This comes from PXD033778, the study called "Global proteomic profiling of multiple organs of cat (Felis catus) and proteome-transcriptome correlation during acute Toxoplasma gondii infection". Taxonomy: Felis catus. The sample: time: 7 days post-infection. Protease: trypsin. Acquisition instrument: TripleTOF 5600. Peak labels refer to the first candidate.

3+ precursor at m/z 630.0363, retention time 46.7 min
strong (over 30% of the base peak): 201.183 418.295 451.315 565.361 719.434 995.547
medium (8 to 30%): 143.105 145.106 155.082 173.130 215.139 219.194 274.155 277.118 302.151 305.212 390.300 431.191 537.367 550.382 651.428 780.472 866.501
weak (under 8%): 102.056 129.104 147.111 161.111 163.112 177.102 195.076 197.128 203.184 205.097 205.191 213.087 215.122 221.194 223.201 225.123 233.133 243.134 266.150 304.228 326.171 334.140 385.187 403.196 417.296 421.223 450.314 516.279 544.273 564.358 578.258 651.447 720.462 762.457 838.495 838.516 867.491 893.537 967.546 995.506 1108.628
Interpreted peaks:
451.315,y1 +K[+304.2054]
550.382,y2 +V
651.428,y3 +T
780.472,y4 +E
418.295,b1 +[+304.2054]-L
565.361,b2 +F
719.434,b4 +PG
866.501,b5 +F
995.547,b6 +E
1108.628,b7 +L
762.457,y4-H2O
390.300,a1
537.367,a2
967.546,a6
177.102,int(GF-CO)
205.097,int(GF)
215.139,int(EL-CO)
225.123,int(EL-H2O)
243.134,int(EL)
277.118,int(FE)
334.140,int(GFE)
431.191,int(PGFE)
544.273,int(PGFEL)
305.212,intact tag
Likeliest peptide: [+304.2054]-LFPGFELETVK[+304.2054], 0.99
Modifications: an iTRAQ 8-plex tag on the N-terminus and an iTRAQ 8-plex tag on K11; Calculated mass: 1887.0967 Da; Precursor mass error: -5.1 ppm; Explained intensity: 68%; Bonds covered: 9 of 10; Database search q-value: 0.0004; Protein: Asparagine synthetase [glutamine-hydrolyzing] (ASNS, A0ABI7WFS0); Position in protein: 222-232; Organism: Felis catus; Observed mass: 1887.087 Da; Residues whose order the peaks leave open: P3-G4